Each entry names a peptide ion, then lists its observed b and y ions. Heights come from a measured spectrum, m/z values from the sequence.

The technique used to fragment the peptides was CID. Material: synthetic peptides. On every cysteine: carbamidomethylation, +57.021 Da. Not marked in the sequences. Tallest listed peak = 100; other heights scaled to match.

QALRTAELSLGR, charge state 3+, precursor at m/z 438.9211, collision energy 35
173.116	11	y3 2+
175.119	4	y1
200.103	7	b2
216.632	14	y4 2+
232.140	73	y2
235.148	2	b4 2+
273.174	35	y5 2+
285.672	1	b5 2+
313.187	36	b3
321.190	8	b6 2+
337.695	7	y6 2+
345.224	81	y3
373.214	5	y7 2+
385.711	10	b7 2+
423.738	3	y8 2+
442.253	3	b8 2+
469.288	5	b4
485.769	12	b9 2+
501.788	16	y9 2+
542.311	4	b10 2+
545.341	100	y5
558.330	80	y10 2+
570.336	3	b5
570.822	3	b11 2+
593.849	14	y11 2+
641.373	3	b6
674.383	57	y6
745.420	3	y7
770.416	7	b7
846.468	2	y8
883.500	2	b8
970.532	1	b9

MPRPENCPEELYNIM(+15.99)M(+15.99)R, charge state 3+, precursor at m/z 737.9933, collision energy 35
229.101	2	b2
235.099	1	y3 2+
291.641	1	y4 2+
306.152	2	b5 2+
322.154	5	y2
348.662	2	y5 2+
363.174	1	b6 2+
385.202	6	b3
430.194	6	y6 2+
443.189	6	b7 2+
469.190	29	y3
482.254	1	b4
486.736	6	y7 2+
491.715	3	b8 2+
551.257	3	y8 2+
556.237	17	b9 2+
582.274	26	y4
611.297	5	b5
620.758	55	b10 2+
664.305	19	y10 2+
677.300	100	b11 2+
696.317	62	y5
725.340	7	b6
758.832	57	b12 2+
801.341	3	y12 2+
815.853	28	b13 2+
859.380	72	y6
872.395	36	b14 2+
885.371	23	b7
914.389	7	y14 2+
945.913	13	b15 2+
972.464	22	y7
982.423	1	b8
992.440	2	y15 2+
1019.430	10	b16 2+
1040.966	7	y16 2+
1101.507	9	y8
1111.466	6	b9
1230.549	3	y9
1240.509	7	b10
1327.602	4	y10
1353.593	6	b11
1516.656	2	b12
1630.699	1	b13

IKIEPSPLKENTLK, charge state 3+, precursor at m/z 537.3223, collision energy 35
178.139	1	b3 2+
181.126	1	y3 2+
238.147	1	y4 2+
242.186	8	b2
260.197	1	y2
291.186	1	b5 2+
334.703	1	b6 2+
355.270	3	b3
361.245	1	y3
366.716	1	y6 2+
383.229	1	b7 2+
423.258	1	y7 2+
439.771	1	b8 2+
471.785	4	y8 2+
475.287	2	y4
484.313	4	b4
503.818	1	b9 2+
515.301	4	y9 2+
563.827	29	y10 2+
568.340	1	b10 2+
581.366	1	b5
604.330	3	y5
625.361	1	b11 2+
628.348	8	y11 2+
668.398	3	b6
675.885	7	b12 2+
684.890	100	y12 2+
732.425	6	y6
732.427	6	b13 2+
748.938	5	y13 2+
765.451	1	b7
845.509	1	y7
878.535	1	b8
942.562	2	y8
1006.630	1	b9
1029.594	1	y9
1126.647	2	y10
1255.689	1	y11

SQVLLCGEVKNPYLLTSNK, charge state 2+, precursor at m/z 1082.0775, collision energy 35
315.166	4	b3
348.188	8	y3
428.250	12	b4
449.235	28	y4
525.285	1	y9 2+
541.334	13	b5
562.320	29	y5
589.332	2	y10 2+
614.821	5	b11 2+
663.348	2	b12 2+
675.404	21	y6
701.365	8	b6
703.388	1	y12 2+
744.879	4	b13 2+
758.387	3	b7
801.421	9	b14 2+
811.914	24	y14 2+
838.467	6	y7
857.963	5	b15 2+
868.456	30	y15 2+
887.429	27	b8
908.487	4	b16 2+
924.998	54	y16 2+
935.520	97	y8
952.003	5	b17 2+
974.532	25	y17 2+
986.498	44	b9
1038.562	7	y18 2+
1049.563	100	y9
1114.593	8	b10
1177.658	68	y10
1228.635	57	b11
1276.726	50	y11
1325.688	3	b12
1405.769	13	y12
1462.790	69	y13
1488.752	22	b13
1601.836	38	b14
1622.821	66	y14
1714.920	38	b15
1735.905	25	y15
1815.967	16	b16
1848.989	6	y16
1902.999	5	b17
1948.057	2	y17

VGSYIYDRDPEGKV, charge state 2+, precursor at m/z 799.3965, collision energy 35
244.129	1	b3
246.181	1	y2
303.203	7	y3
407.193	1	b4
432.245	1	y4
458.230	1	y8 2+
520.277	3	b5
529.298	47	y5
535.251	1	b9 2+
596.304	1	y10 2+
644.325	1	y6
648.299	1	b11 2+
676.810	2	b12 2+
677.836	3	y11 2+
683.340	6	b6
721.352	4	y12 2+
740.857	16	b13 2+
749.862	20	y13 2+
800.426	1	y7
915.453	6	y8
954.468	5	b8
1069.495	100	b9
1078.516	18	y9
1166.548	1	b10
1191.600	4	y10
1295.590	16	b11
1352.612	9	b12
1354.664	1	y11
1441.696	1	y12
1480.707	1	b13
1498.717	1	y13

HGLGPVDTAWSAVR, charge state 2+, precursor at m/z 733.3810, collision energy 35
274.187	3	y2
308.172	13	b3
345.224	3	y3
365.193	13	b4
389.198	1	b8 2+
432.257	8	y4
453.227	1	y8 2+
462.246	1	b5
517.756	1	b10 2+
551.288	12	y10 2+
561.272	15	b11 2+
561.314	15	b6
579.799	16	y11 2+
596.791	2	b12 2+
618.336	18	y5
636.341	8	y12 2+
646.325	2	b13 2+
664.852	24	y13 2+
676.341	39	b7
689.373	15	y6
777.389	3	b8
790.421	65	y7
848.426	7	b9
905.448	32	y8
1004.516	8	y9
1034.505	6	b10
1101.569	46	y10
1121.537	2	b11
1158.590	100	y11
1192.575	5	b12
1271.674	63	y12
1291.643	10	b13
1328.696	31	y13

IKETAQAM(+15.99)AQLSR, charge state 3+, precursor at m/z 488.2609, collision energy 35
175.119	6	y1
186.118	1	b3 2+
188.121	1	y3 2+
242.186	11	b2
252.150	3	y4 2+
262.151	32	y2
272.160	1	b5 2+
287.669	8	y5 2+
336.190	12	b6 2+
361.187	31	y6 2+
371.708	18	b7 2+
375.235	58	y3
396.705	71	y7 2+
445.226	29	b8 2+
460.735	23	y8 2+
472.277	23	b4
480.745	7	b9 2+
496.253	11	y9 2+
503.294	53	y4
543.314	20	b5
544.774	24	b10 2+
546.777	13	y10 2+
574.331	100	y5
601.316	15	b11 2+
611.298	28	y11 2+
644.832	3	b12 2+
671.372	36	b6
675.346	25	y12 2+
721.366	32	y6
742.409	18	b7
792.403	26	y7
889.445	6	b8
920.462	1	y8
960.482	6	b9
991.499	1	y9
1088.541	1	b10

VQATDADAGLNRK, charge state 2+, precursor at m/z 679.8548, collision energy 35
228.134	15	b2
299.171	11	b3
303.214	2	y2
329.703	1	y6 2+
387.217	1	y7 2+
400.219	4	b4
417.257	6	y3
422.735	5	y8 2+
480.249	4	y9 2+
515.246	12	b5
530.341	14	y4
530.773	14	y10 2+
566.291	57	y11 2+
586.283	4	b6
587.362	21	y5
606.802	2	b12 2+
630.321	16	y12 2+
658.399	100	y6
701.310	22	b7
772.347	2	b8
773.426	21	y7
829.369	1	b9
844.464	48	y8
942.453	5	b10
959.490	21	y9
1056.496	1	b11
1060.538	26	y10
1131.575	56	y11
1212.597	4	b12
1259.634	1	y12

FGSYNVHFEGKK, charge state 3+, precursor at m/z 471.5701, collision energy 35
138.108	1	y2 2+
147.113	2	y1
166.618	1	y3 2+
205.097	14	b2
231.140	1	y4 2+
275.208	1	y2
292.129	3	b3
304.674	1	y5 2+
332.229	2	y3
373.203	3	y6 2+
403.185	3	b7 2+
422.737	4	y7 2+
455.193	1	b4
461.272	3	y4
476.719	1	b8 2+
479.759	5	y8 2+
541.241	1	b9 2+
561.291	10	y9 2+
569.235	1	b5
569.751	1	b10 2+
604.807	79	y10 2+
608.340	10	y5
633.317	100	y11 2+
633.799	100	b11 2+
668.304	1	b6
745.399	2	y6
805.363	1	b7
844.468	1	y7
952.431	1	b8
958.510	1	y8
1081.474	1	b9
1121.574	1	y9
1138.495	1	b10

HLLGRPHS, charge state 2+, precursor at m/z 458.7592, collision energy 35
211.132	1	b4 2+
243.109	1	y2
251.150	62	b2
277.146	1	y5 2+
289.182	1	b5 2+
333.688	1	y6 2+
337.708	1	b6 2+
340.162	2	y3
364.234	8	b3
390.230	7	y7 2+
406.238	26	b7 2+
421.256	2	b4
496.263	1	y4
553.284	24	y5
577.357	4	b5
666.368	100	y6
674.410	1	b6
779.452	19	y7
811.469	1	b7